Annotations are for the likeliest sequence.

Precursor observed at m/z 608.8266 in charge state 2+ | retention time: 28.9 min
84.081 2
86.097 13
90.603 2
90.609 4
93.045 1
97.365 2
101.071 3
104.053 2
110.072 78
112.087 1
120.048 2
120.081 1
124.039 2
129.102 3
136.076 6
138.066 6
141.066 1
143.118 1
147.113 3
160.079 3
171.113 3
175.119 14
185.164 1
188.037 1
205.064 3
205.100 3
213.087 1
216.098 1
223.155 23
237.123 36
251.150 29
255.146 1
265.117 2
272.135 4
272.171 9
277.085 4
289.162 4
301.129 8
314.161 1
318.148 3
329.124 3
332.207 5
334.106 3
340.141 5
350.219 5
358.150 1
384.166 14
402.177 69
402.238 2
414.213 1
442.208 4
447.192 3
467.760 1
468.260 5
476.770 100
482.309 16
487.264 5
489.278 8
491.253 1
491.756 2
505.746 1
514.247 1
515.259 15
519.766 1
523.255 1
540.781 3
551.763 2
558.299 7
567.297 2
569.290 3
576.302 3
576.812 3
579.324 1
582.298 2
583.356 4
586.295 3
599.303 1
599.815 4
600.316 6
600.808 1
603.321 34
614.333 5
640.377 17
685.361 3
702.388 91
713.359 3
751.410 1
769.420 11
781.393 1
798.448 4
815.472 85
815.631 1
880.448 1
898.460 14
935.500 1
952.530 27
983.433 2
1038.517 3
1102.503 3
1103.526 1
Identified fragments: {"y1 +R": 175.119, "y2 +N": 289.162, "y4 +SI": 489.278, "y5 +N": 603.321, "y6 +V": 702.388, "y7 +L": 815.472, "y8 +H": 952.530, "y8(2+)": 476.770, "y9(2+) +Y": 558.299, "b2 +TY": 265.117, "b3 +H": 402.177, "b4 +L": 515.259, "b5 +V": 614.333, "y2-NH3": 272.135, "y5-NH3": 586.295, "y6-NH3": 685.361, "y7-NH3": 798.448, "y8-NH3": 935.500, "y8-H2O(2+)": 467.760, "y8-NH3(2+)": 468.260, "b3-H2O": 384.166, "a2": 237.123, "a4": 487.264, "parent-H2O(2+)": 599.815, "parent-NH3(2+)": 600.316, "HL-CO internal": 223.155, "HL internal": 251.150, "YH internal": 301.129, "HLV internal": 350.219, "YHL internal": 414.213, "Imm-L/I": 86.097, "Imm-H": 110.072, "Imm-R-NH3": 112.087, "Imm-Y": 136.076}
Best hit: TYHLVNSINR (near certain)
Mods: none; Formula: C53H85N17O16; Theoretical neutral mass: 1215.6360 Da; Share of listed intensity explained: 78%; Bonds covered: 8 of 9; Order not shown by the fragments: S7-I8

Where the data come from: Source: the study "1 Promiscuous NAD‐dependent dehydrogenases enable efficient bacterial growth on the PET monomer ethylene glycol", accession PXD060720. Derived from Paracoccus denitrificans SD1. The sample: material: cells. Cleavage enzyme: trypsin. Acquisition details: instrument Orbitrap Exploris 480, fragmentation HCD.